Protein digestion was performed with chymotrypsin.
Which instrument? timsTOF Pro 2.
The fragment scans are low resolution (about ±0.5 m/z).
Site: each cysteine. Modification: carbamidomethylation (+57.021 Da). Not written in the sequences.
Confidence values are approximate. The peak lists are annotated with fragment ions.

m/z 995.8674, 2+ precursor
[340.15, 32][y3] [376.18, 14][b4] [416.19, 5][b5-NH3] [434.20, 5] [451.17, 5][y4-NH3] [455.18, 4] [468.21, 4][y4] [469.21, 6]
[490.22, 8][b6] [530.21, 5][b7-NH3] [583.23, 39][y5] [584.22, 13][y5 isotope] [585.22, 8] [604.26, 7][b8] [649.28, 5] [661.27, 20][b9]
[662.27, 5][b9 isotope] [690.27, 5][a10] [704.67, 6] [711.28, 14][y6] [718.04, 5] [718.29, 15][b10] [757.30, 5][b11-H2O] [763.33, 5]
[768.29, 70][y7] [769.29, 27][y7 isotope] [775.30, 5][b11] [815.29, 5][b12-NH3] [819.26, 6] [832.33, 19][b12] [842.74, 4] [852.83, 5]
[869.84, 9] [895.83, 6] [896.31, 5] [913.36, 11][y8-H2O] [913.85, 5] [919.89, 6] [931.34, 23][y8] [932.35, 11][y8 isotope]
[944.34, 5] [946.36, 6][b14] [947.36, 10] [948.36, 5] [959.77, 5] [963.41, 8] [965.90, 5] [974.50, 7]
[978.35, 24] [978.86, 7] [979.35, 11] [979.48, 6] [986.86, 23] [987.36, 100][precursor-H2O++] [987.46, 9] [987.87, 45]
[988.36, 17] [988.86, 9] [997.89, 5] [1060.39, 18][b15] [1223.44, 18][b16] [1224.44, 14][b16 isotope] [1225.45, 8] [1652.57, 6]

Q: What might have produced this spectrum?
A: NSSSGGGGGGGGGGNYGQDQSSM[+15.9949]
Reliability: very strong, 99%

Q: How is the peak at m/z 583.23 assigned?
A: Ion y5 is the peak at m/z 583.23: the last 5 residues (DQSSM), charge 1+.